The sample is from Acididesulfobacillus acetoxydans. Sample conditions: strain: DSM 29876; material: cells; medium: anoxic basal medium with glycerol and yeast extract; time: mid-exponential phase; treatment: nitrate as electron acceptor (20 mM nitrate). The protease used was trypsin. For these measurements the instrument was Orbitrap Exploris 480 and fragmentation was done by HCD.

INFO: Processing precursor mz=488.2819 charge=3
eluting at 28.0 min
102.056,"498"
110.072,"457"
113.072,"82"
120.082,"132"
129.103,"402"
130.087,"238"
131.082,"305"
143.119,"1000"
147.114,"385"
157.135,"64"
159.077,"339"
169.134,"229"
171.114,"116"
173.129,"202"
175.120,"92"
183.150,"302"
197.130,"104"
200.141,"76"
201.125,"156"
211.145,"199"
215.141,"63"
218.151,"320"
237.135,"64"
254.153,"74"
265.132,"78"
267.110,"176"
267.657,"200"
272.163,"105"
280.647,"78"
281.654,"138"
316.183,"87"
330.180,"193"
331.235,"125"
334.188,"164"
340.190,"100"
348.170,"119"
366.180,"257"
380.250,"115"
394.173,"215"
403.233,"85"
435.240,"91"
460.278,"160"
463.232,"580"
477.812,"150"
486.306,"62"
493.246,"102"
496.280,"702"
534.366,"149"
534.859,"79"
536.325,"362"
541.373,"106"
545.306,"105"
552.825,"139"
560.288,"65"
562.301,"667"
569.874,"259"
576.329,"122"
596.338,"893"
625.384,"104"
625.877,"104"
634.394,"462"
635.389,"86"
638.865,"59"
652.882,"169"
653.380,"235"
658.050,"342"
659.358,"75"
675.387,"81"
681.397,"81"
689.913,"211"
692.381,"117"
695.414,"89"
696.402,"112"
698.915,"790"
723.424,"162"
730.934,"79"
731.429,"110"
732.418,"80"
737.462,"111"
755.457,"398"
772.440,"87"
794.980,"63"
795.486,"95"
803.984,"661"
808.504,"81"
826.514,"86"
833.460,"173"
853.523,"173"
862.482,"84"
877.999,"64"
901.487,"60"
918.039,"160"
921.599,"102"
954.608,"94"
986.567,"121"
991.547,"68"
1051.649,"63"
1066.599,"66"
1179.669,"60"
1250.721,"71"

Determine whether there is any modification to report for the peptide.
No, none.

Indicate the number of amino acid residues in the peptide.
13 residues long.

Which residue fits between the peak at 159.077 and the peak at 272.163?
The distance between the peaks is 113.086, which fits the residue mass of leucine or isoleucine (L/I), 113.084.

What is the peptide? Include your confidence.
{"ASISIPGVFRPYR": "very high"}

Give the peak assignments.
175.120 = y1; 435.240 = y3; 991.547 = y8; 496.280 = y8++; 552.825 = y9++; 596.338 = y10++; 652.882 = y11++; 696.402 = y12++; 159.077 = b2; 272.163 = b3; 254.153 = b3-H2O; 131.082 = a2; 120.082 = immonium F; 653.380 = y11++ 13C